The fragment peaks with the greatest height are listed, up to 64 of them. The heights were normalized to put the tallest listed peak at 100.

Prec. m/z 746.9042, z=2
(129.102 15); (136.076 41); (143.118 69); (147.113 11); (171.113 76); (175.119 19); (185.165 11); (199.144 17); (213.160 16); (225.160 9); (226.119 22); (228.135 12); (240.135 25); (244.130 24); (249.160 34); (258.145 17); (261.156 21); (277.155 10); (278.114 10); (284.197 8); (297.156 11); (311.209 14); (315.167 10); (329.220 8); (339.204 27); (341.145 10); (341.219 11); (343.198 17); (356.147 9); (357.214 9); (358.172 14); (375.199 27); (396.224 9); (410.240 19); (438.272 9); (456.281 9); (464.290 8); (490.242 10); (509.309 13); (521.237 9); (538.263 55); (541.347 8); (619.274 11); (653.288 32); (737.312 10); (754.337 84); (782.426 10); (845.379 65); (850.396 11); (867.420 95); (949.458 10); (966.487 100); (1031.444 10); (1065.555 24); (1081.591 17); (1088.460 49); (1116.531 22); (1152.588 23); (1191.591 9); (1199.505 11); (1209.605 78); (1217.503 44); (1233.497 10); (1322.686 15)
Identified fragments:
147.113,y1 +K
261.156,y2 +N
375.199,y3 +N
538.263,y4 +Y
653.288,y5 +D
754.337,y6 +T
867.420,y7 +L
966.487,y8 +V
1065.555,y9 +V
1152.588,y10 +S
1209.605,y11 +G
1322.686,y12 +I
171.113,b2 +AV
284.197,b3 +I
341.219,b4 +G
129.102,y1-H2O
244.130,y2-NH3
358.172,y3-NH3
521.237,y4-NH3
737.312,y6-NH3
850.396,y7-NH3
949.458,y8-NH3
1191.591,y11-H2O
410.240,b5-H2O
509.309,b6-H2O
143.118,a2
185.165,internal VI-CO
199.144,internal VV
213.160,internal VI
240.135,internal IGS-H2O
258.145,internal IGS
278.114,internal YN
343.198,internal GSVV
357.214,internal VIGS
136.076,imm(Y)
Matches: {"AVIGSVVLTDYNNK": 0.99}
Modified residues: none
Elemental formula: C66H109N17O22
Calculated mass: 1491.7933 Da
Precursor mass error: +0.4 ppm
Matched intensity: 67%
Bonds covered: 12 of 13
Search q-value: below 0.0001
Source protein: Piwi domain-containing protein (g.29733, A0A1B6F8K3)
Stretches of unproven order: A1-V2

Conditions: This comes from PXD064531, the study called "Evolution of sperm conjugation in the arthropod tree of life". Recorded for this sample: organism: Cuerna striata; material: spermatostyles (pooled from several males); extract: SDS-PAGE gel slice, in-gel tryptic digest; fraction: gel slice 2. Protease: trypsin. The instrument in this experiment was Orbitrap Fusion Lumos.